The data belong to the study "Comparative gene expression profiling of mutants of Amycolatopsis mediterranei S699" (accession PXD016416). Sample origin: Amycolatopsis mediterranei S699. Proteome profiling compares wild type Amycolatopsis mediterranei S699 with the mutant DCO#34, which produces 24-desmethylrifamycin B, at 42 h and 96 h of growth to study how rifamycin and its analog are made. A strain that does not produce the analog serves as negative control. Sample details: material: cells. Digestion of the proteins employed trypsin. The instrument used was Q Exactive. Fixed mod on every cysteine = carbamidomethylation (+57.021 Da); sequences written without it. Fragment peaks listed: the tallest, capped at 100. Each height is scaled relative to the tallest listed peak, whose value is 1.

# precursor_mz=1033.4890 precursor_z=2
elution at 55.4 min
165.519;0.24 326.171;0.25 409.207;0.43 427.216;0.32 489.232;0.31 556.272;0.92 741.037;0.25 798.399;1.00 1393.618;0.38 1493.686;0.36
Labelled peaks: b3 (326.171) | b4-H2O (409.207) | b4 (427.216) | int PYLD (489.232) | b5-H2O (556.272) | y6 (798.399) | y11 (1393.618)
Best match: DPLTFVTDYSEPYLDYK [high, 90%]
Calculated monoisotopic mass: 2064.9568 Da | Mass error: +3.2 ppm | Explained intensity: 81% | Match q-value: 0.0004 | From protein: Dipeptide/oligopeptide ABC transporter periplasmic protein (RAM_41245, A0A9R0P5V1) | Residues: 181-197 | Organism: Amycolatopsis mediterranei | Observed mass: 2064.963 Da